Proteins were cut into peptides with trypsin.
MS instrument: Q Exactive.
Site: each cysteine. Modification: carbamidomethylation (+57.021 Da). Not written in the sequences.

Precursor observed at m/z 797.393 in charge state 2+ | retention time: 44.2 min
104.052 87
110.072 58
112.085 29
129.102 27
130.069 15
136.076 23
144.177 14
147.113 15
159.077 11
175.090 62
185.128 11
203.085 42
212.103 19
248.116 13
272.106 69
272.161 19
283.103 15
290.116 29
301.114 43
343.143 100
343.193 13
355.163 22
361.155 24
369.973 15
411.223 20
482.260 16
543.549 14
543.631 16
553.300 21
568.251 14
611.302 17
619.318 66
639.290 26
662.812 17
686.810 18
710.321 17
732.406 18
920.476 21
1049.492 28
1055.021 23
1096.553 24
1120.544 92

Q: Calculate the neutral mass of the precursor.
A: It is 1592.771 Da, since (m/z − 1.00728) × 2 gives that value.

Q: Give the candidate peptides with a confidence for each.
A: MASAIAEGMLHATYK
How sure: 99%

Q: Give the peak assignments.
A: 104.052 immonium M; 110.072 immonium H; 129.102 y1-H2O; 136.076 immonium Y; 147.113 y1; 159.077 internal-AS; 175.090 a2; 185.128 internal-AI; 203.085 b2; 272.106 b3-H2O; 272.161 internal-SAI; 290.116 b3; 343.143 b4-H2O; 361.155 b4; 411.223 y3; 482.260 y4; 619.318 y5; 732.406 y6; 1120.544 y10

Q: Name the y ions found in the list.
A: y1, y3, y4, y5, y6 and y10.

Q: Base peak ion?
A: The ion at m/z 343.143 is b4-H2O, corresponding to the first 4 residues (MASA), charge 1+ after loss of water.

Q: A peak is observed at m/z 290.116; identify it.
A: At m/z 290.116: b3, corresponding to the first 3 residues (MAS), charge 1+.

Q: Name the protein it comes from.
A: Probable cytosol aminopeptidase (pepA, S5ZYP5, Treponema pedis), residues 103 to 117.